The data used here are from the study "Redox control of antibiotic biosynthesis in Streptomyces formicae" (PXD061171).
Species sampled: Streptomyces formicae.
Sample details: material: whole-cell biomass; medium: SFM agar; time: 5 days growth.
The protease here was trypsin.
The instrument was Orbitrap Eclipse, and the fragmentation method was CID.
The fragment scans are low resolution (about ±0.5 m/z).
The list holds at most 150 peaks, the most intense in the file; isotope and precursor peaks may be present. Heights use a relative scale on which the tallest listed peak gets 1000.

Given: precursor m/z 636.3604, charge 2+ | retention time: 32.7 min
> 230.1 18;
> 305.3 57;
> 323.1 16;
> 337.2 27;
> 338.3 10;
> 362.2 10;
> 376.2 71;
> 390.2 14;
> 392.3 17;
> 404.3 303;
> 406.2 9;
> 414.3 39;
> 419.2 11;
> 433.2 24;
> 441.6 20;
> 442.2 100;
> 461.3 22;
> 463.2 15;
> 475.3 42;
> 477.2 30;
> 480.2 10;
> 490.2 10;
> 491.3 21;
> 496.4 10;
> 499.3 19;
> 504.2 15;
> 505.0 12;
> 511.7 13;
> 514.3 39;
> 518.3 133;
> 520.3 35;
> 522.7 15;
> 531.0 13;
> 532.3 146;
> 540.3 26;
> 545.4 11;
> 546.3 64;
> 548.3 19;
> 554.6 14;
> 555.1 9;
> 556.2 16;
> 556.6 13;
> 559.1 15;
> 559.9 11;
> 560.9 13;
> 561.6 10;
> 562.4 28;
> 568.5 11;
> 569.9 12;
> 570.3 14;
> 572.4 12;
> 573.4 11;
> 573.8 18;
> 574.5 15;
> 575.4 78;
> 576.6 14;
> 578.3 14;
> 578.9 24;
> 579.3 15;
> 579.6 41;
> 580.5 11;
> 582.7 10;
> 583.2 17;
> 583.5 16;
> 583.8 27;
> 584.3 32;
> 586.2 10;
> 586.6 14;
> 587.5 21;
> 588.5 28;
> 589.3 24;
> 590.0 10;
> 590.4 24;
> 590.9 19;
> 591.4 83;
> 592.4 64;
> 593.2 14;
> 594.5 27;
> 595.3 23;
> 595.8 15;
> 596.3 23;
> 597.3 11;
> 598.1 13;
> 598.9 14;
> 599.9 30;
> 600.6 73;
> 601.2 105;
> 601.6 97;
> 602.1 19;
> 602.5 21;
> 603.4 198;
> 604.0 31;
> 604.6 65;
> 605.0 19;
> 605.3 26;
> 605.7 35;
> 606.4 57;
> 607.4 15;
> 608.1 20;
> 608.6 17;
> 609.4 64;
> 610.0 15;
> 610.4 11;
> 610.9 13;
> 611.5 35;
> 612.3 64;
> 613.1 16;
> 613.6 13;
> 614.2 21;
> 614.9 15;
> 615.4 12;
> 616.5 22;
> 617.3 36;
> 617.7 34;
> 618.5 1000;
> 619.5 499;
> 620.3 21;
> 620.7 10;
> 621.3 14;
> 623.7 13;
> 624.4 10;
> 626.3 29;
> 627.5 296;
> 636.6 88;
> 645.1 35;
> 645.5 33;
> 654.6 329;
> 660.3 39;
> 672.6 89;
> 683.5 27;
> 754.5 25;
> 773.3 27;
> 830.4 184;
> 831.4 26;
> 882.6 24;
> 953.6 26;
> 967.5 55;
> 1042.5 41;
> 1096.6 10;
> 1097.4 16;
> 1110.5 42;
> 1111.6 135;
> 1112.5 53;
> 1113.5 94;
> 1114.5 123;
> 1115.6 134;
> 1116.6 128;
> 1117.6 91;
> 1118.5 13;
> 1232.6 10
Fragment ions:
| m/z | ion |
|---|---|
| 518.3 | y5 |
| 660.3 | y7 |
| 773.3 | y8 |
| 830.4 | y9 |
| 442.2 | b1 |
| 612.3 | b3 |
| 683.5 | b4 |
| 754.5 | b5 |
| 882.6 | b6 |
| 953.6 | b7 |
| 414.3 | a1 |
| 584.3 | a3 |
| 627.5 | prec-18^2 |
| 613.1 | b3+i |
| 831.4 | y9+i |
Interpretation: [+304.2071]-HGLAAQASGR (90%)
Chemical formula: C47[13C]7H91N17[15N]2O16
Monoisotopic mass: 1270.7067 Da
Mass error: -0.3 ppm
Source protein: Cys-tRNA(Pro) deacylase YbaK (KY5_6384c, A0A291QIJ1)
Stretches of unproven order: S8-R10